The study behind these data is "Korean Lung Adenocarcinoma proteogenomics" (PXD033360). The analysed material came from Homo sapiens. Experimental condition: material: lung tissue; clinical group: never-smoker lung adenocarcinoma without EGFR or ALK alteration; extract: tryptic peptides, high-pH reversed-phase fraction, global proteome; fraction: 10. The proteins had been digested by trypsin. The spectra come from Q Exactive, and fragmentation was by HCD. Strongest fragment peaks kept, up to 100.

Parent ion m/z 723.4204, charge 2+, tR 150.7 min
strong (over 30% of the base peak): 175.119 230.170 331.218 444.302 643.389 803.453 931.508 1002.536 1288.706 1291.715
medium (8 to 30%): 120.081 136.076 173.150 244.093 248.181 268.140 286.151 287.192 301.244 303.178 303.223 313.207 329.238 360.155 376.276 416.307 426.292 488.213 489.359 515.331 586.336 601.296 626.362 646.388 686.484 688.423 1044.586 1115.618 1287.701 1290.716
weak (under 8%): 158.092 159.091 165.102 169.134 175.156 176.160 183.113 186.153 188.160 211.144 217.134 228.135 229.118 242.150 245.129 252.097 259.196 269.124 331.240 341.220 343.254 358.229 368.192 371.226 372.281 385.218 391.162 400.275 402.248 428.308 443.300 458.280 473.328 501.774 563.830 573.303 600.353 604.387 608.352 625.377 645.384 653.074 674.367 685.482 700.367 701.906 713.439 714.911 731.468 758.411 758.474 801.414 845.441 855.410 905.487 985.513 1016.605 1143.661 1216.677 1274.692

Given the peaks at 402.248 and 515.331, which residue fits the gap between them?
For a gap of 113.083, the match is leucine or isoleucine (L/I), with residue mass 113.084.

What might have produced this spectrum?
[+229.1629]-TLPFDQLVQR
Certainty: almost certain

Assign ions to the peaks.
120.081 (imm(F)), 158.092 (y1-NH3+), 175.119 (y1+), 211.144 (internal-LP), 217.134 (internal-PF-CO), 228.135 (internal-VQ), 230.170 (whole tag), 242.150 (internal-QL), 244.093 (internal-DQ), 245.129 (internal-PF), 286.151 (y2-NH3+), 303.178 (y2+), 303.223 (a1+), 331.218 (b1+), 341.220 (internal-QLV), 360.155 (internal-PFD), 385.218 (y3-NH3+), 391.162 (internal-FDQ), 402.248 (y3+), 416.307 (a2+), 426.292 (b2-H2O+), 444.302 (b2+), 488.213 (internal-PFDQ), 501.774 (y8++), 515.331 (y4+), 601.296 (internal-PFDQL), 626.362 (y5-NH3+), 643.389 (y5+), 688.423 (b4+), 700.367 (internal-PFDQLV), 714.911 (precursor-NH3++), 758.411 (y6+), 803.453 (b5+), 905.487 (y7+), 931.508 (b6+), 985.513 (y8-NH3+), 1002.536 (y8+), 1016.605 (a7+), 1044.586 (b7+), 1115.618 (y9+), 1143.661 (b8+)

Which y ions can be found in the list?
y1, y2, y3, y4, y5, y6, y7, y8 and y9.

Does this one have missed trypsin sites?
Zero missed sites.